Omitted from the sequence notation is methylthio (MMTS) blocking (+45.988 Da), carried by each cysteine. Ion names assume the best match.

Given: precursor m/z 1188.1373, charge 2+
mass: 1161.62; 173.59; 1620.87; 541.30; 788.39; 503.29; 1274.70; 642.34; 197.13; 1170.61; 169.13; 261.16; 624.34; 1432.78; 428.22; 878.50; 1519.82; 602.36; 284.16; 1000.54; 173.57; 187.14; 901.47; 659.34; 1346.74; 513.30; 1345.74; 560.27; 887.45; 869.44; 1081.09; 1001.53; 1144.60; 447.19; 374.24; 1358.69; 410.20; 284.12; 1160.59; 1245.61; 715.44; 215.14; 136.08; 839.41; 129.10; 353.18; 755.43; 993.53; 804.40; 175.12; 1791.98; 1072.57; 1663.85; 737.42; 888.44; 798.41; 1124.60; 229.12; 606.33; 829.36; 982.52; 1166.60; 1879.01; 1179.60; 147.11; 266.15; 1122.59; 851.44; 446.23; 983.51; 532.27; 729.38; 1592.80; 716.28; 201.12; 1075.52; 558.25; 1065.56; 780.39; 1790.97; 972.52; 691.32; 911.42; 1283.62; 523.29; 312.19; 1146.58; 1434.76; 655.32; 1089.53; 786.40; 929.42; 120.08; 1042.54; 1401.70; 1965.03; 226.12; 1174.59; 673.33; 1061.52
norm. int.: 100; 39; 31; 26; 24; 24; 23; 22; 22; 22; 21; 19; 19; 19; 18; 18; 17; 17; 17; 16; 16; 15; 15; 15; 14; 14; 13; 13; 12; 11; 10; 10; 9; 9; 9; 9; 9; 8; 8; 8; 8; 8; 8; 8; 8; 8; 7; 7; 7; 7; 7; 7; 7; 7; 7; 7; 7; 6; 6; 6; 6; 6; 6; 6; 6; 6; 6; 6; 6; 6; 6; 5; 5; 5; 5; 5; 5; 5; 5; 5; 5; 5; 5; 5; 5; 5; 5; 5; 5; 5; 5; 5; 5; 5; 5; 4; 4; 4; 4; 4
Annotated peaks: y1 +K 147.11, y2 +N 261.16, y3 +I 374.24, y4 +E 503.29, y5 +V 602.36, y6 +L 715.44, y7 +Y 878.50, y8 +D 993.53, y10 +PA 1161.62, y11 +L 1274.70, y12 +A 1345.74, y13 +S 1432.78, y14 +S 1519.82, y15 +T 1620.87, y17 +GI 1790.97, y19 +SS 1965.03, y21(2+) +PV 1081.09, b2 +TI 215.14, b3 +P 312.19, b7 642.34, b8 +I 755.43, y1-H2O 129.10, y10-NH3 1144.60, y21-NH3(2+) 1072.57, b2-H2O 197.13, b7-H2O 624.34, b8-H2O 737.42, a2 187.14, internal-VE-CO 201.12, internal-VE 229.12, internal-PVS-H2O 266.15, internal-PAD 284.12, internal-PVS 284.16, internal-PVSSG 428.22, internal-PADY 447.19, internal-PVSSGI 541.30, internal-PADYL 560.27, internal-PADYLV 659.34, immonium Y 136.08, y12 iso1 1346.74, y17 iso1 1791.98
Match: TIPVSSGITSSALPADYLVEINK - near certain
Molecular formula: C106H175N25O36 | Error: -1.3 ppm | Intensity explained: 56% | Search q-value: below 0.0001 | Protein: Utrophin (Utrn, E9Q6R7) | Order not shown by the fragments: T1-I2, P14-A15

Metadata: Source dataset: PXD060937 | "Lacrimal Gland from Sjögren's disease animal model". Biological source: Mus musculus. Recorded for this sample: material: lacrimal gland; strain: BALB/c; health: healthy control; time: 38 weeks of age; extract: urea lysate, S-Trap tryptic digest. Cleavage enzyme: trypsin. Mass spectrometer: Orbitrap Fusion ETD. Fragmentation method: HCD.